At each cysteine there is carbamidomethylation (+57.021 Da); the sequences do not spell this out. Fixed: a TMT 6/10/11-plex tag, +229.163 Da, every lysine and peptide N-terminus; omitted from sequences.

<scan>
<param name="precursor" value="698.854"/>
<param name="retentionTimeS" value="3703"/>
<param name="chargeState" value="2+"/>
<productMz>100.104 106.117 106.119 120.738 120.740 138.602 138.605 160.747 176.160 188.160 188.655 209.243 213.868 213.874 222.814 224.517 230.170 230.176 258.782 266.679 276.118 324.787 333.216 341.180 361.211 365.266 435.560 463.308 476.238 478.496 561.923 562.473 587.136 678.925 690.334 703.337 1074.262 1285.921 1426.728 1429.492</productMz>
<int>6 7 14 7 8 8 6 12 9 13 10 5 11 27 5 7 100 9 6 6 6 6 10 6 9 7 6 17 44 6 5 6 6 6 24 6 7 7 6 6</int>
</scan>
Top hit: MDVDEDSK
Confidence: highly likely, 95%
Formula: C52[13C]8H99N11[15N]2O22S | Monoisotopic mass: 1395.6957 Da | Intensity explained: 43% | Cleavages seen: 4 of 7 | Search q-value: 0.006 | Source protein: 26S proteasome non-ATPase regulatory subunit 1 (Rpn2, Q9V3P6) | Protein's organism: Drosophila melanogaster | Order taken from the database: V3-D4, E5-D6, S7-K8
Peaks accounted for:
463.308	y2
361.211	b1
476.238	b2
690.334	b4
333.216	a1
230.170	intact tag

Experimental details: Sample: Drosophila melanogaster. The sample: material: whole embryos; time: 3-5 h after egg laying (post-MZT); extract: iPOND streptavidin pull-down of EdU-labelled nascent chromatin; multiplexed conditions: EdU pulse and thymidine chase replicates. For digestion, trypsin was used. Precursor fragmentation: HCD.